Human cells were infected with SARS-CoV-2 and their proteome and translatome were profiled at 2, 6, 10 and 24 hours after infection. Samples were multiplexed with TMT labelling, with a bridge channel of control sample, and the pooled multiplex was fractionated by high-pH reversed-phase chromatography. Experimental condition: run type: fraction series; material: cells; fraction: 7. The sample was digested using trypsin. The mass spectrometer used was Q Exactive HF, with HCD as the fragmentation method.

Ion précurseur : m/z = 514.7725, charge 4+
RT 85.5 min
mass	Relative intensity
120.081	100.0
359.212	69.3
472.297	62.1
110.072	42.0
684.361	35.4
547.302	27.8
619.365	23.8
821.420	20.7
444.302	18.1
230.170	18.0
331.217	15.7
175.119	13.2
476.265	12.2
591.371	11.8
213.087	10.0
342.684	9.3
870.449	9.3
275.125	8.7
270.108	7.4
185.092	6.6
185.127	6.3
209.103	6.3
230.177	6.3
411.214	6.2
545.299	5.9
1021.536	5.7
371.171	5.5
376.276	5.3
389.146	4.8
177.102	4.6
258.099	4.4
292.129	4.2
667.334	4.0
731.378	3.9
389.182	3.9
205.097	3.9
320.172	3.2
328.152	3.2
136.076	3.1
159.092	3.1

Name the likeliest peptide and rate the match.
1. (+229.16)-ELFPDGFSIHHAGMLR	99%

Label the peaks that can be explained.
ion	m/z
immonium H	110.072
immonium F	120.081
y1	175.119
int. GF-CO	177.102
int. PD-CO	185.092
int. GF	205.097
int. HA	209.103
int. PD	213.087
tag ion	230.170
int. PDG	270.108
int. HH	275.125
int. GFS	292.129
a1	331.217
y6++	342.684
b1	359.212
y7++	411.214
a2	444.302
b2	472.297
y4	476.265
y5	547.302
a3	591.371
b3	619.365
y6-NH3	667.334
y6	684.361
y7	821.420
b6-H2O	870.449
y9	1021.536

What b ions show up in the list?
b1, b2 and b3.

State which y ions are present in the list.
y1, y4, y5, y6, y7 and y9.

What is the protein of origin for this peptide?
Activating signal cointegrator 1 complex subunit 3 (ASCC3, Q8N3C0), residues 773 to 788.